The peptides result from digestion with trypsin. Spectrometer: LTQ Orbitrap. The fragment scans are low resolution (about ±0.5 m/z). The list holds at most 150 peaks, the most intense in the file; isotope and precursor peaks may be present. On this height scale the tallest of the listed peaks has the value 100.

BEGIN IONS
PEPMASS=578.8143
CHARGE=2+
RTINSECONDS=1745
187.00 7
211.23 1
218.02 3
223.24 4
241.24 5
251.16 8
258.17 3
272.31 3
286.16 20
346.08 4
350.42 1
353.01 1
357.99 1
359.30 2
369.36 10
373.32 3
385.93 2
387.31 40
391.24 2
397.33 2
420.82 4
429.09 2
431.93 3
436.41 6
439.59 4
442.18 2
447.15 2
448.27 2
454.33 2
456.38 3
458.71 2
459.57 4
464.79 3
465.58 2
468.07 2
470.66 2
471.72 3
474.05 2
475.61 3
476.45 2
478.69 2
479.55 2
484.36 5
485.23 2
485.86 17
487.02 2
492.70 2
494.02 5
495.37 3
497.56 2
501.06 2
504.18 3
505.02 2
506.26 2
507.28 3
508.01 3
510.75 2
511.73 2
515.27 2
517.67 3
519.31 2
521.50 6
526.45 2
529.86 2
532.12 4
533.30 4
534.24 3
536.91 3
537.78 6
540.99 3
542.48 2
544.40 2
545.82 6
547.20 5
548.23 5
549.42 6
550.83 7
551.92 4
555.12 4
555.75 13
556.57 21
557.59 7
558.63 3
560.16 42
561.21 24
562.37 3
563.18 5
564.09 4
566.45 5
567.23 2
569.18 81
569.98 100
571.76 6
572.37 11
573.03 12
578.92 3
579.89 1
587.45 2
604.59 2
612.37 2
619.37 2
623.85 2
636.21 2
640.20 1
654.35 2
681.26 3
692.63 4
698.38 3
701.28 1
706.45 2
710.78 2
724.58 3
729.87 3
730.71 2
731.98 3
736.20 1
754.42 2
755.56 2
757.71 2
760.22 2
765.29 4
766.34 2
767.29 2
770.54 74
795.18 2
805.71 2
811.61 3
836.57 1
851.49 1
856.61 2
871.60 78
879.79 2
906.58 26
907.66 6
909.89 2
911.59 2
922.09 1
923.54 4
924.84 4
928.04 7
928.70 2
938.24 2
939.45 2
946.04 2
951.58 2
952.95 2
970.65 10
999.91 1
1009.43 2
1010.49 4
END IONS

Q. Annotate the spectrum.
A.
m/z 286.16: b3
m/z 369.36: b4-H2O
m/z 387.31: b4
m/z 484.36: b5
m/z 485.86: y9++
m/z 569.98: parent-H2O++
m/z 698.38: b7
m/z 770.54: y7
m/z 871.60: y8
m/z 970.65: y9

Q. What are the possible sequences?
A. DAVTPDVLQAK 99%

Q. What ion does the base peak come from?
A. At m/z 569.98 the ion is parent-H2O++, which denotes the whole peptide after loss of water.

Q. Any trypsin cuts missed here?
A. It has none.

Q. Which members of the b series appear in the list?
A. b3, b4, b5 and b7.

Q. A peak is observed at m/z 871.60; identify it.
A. m/z 871.60 is due to y8, that is, the last 8 residues (TPDVLQAK), charge 1+.